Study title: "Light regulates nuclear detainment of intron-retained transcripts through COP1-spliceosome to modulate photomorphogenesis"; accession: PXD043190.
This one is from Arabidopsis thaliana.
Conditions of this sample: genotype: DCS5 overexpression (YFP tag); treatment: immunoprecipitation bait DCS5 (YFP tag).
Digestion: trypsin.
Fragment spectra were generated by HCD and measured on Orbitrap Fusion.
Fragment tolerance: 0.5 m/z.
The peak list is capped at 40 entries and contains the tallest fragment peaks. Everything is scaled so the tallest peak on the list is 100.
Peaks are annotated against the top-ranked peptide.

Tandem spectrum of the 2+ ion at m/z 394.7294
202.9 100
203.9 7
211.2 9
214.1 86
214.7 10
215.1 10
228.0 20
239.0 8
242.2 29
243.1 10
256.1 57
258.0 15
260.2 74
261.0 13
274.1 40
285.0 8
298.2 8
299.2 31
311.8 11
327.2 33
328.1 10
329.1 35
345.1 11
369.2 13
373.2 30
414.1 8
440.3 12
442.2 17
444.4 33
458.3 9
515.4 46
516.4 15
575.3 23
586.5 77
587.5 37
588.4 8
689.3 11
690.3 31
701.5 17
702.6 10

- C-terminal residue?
  It is lysine (K).

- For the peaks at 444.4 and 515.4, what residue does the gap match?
  The distance between the peaks is 71.0, which fits the residue mass of alanine (A), 71.0.

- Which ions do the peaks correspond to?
  260.2 y2, 373.2 y3, 444.4 y4, 515.4 y5, 586.5 y6, 701.5 y7, 202.9 b2, 274.1 b3, 345.1 b4, 242.2 y2-H2O, 256.1 b3-H2O, 516.4 y5 iso1, 587.5 y6 iso1, 702.6 y7 iso1

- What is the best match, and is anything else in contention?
  SDAAALLK (confidence 99%)

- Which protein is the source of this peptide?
  Golgin candidate 5 (GC5, Q0WVL7), residues 432 to 439; the same sequence is also encoded elsewhere (other genes: 3).

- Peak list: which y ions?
  y2, y3, y4, y5, y6 and y7.

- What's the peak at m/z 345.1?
  The peak at m/z 345.1 is assigned to b4, which represents the first 4 residues (SDAA), charge 1+.

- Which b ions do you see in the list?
  b2, b3 and b4.